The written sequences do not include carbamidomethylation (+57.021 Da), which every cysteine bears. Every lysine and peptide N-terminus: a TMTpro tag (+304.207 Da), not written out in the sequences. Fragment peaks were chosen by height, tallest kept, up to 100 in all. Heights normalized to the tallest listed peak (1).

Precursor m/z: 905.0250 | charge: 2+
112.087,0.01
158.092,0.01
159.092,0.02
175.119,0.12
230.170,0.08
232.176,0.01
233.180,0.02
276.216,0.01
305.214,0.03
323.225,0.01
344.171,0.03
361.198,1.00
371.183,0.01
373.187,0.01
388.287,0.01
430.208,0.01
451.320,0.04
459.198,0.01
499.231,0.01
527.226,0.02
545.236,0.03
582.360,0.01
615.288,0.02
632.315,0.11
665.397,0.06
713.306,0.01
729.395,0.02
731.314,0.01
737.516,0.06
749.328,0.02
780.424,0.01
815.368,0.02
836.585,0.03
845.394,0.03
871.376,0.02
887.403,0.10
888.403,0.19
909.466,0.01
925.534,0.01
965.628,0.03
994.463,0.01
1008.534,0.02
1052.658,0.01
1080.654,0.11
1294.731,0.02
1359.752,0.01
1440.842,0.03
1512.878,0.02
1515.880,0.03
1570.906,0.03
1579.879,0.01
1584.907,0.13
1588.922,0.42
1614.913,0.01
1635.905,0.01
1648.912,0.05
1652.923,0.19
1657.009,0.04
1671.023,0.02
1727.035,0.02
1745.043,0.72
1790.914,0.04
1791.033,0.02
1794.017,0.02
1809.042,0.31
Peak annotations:
m/z 451.320: y(1) +K
m/z 582.360: y(2) +M
m/z 729.395: y(3) +M(ox)
m/z 737.516: b(1) +K
m/z 836.585: b(2) +V
m/z 965.628: b(3) +E
m/z 1080.654: b(4) +D
m/z 665.397: y(3)-CH4SO
m/z 780.424: y(4)-CH4SO
m/z 909.466: y(5)-CH4SO
m/z 1008.534: y(6)-CH4SO
m/z 1294.731: b(6)-CH4SO
m/z 1052.658: a(4)
m/z 1809.042: prec
m/z 305.214: intact tag
Peptide call: KVEDM(ox)MK [fairly high, 90%]
Modifications: oxidation on M5; Elemental formula: C60[13C]21H140N12[15N]6O22S2; Calculated monoisotopic mass: 1808.0358 Da; Error: -0.2 ppm; Bond coverage: 6 of 6; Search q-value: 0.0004

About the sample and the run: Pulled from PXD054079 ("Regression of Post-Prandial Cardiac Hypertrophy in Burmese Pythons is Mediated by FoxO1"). The biological source of the sample is Python bivittatus. Recorded for this sample: material: heart ventricle tissue; mixed: pooled feeding timepoints (TMT multiplex). The digestion used trypsin. MS/MS acquired on Q Exactive HF-X. Where isotope peaks gave a fragment's charge, it was converted to its singly charged m/z.